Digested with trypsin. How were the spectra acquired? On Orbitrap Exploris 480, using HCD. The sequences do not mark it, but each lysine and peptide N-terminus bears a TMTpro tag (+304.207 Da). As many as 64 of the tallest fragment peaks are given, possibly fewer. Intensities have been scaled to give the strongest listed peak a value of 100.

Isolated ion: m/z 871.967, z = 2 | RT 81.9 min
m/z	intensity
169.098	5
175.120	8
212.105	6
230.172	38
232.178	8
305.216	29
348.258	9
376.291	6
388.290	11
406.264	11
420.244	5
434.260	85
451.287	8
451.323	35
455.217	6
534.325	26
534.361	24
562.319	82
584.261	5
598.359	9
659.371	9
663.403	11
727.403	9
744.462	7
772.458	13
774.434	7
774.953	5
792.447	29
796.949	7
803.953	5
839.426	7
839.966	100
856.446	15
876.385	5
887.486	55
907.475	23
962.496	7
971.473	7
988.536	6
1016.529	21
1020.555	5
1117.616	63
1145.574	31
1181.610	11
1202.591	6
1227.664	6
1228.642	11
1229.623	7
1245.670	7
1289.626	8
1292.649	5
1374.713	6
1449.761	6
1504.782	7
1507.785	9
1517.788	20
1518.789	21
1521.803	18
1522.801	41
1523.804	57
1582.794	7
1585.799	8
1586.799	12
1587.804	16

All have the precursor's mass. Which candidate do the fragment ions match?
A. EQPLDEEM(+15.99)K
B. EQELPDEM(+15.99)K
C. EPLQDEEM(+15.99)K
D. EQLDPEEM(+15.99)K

EQPLDEEM(+15.99)K, listed as A. b and y ions matched in the spectrum: 13 for A, 8 for B, 10 for C and 10 for D.

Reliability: confident
Matched peaks:
m/z 839.966: precursor-CH4SO++
m/z 434.260: b1
m/z 562.319: b2
m/z 1117.616: y7-CH4SO
m/z 887.486: b5
m/z 451.323: y1
m/z 1145.574: b7
m/z 792.447: y4-CH4SO
m/z 305.216: whole tag
m/z 534.325: a2
m/z 534.361: y2-CH4SO
m/z 907.475: y5-CH4SO
m/z 1016.529: b6
m/z 856.446: y4
m/z 772.458: b4
m/z 663.403: y3-CH4SO
m/z 406.264: a1
m/z 1181.610: y7
m/z 598.359: y2
m/z 727.403: y3
m/z 659.371: b3
m/z 971.473: y5
m/z 744.462: a4
m/z 839.426: y4-NH3
m/z 1245.670: y8-CH4SO
m/z 988.536: a6
m/z 455.217: internal PLDE
m/z 1292.649: y8-NH3
m/z 584.261: internal PLDEE
m/z 1020.555: y6-CH4SO